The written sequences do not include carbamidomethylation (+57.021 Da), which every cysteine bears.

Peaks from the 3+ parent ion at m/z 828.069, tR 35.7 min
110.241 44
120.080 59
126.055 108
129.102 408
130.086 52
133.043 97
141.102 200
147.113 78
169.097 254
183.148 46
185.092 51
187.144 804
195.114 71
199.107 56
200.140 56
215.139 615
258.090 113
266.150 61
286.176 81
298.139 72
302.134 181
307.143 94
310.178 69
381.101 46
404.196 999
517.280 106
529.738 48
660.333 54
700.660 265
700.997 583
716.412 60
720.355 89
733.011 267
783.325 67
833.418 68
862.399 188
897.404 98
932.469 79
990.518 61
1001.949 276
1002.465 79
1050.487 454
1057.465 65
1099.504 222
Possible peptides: {"TLAPPPEALDCPACCLAKLPCK": "fairly confident, 90%"}
Mods: only the fixed ones | Formula: C106H176N28O32S4 | Protein's organism: Homo sapiens | Stretches of unproven order: T1-L2, P5-L16, A17-K18
Annotated peaks:
- y1-H2O+, 129.102
- y1-NH3+, 130.086
- imm. C(cam), 133.043
- int. AP-CO, 141.102
- y1+, 147.113
- int. AP, 169.097
- a2+, 187.144
- int. PP, 195.114
- int. AK, 200.140
- b2+, 215.139
- int. CP, 258.090
- int. APP, 266.150
- b3+, 286.176
- int. PEA, 298.139
- y2+, 307.143
- y3+, 404.196
- y4+, 517.280
- y6+, 716.412
- y19+++, 733.011
- y18++, 1050.487

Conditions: Sample species: Homo sapiens. Digestion protease: trypsin. The data were collected using HCD fragmentation.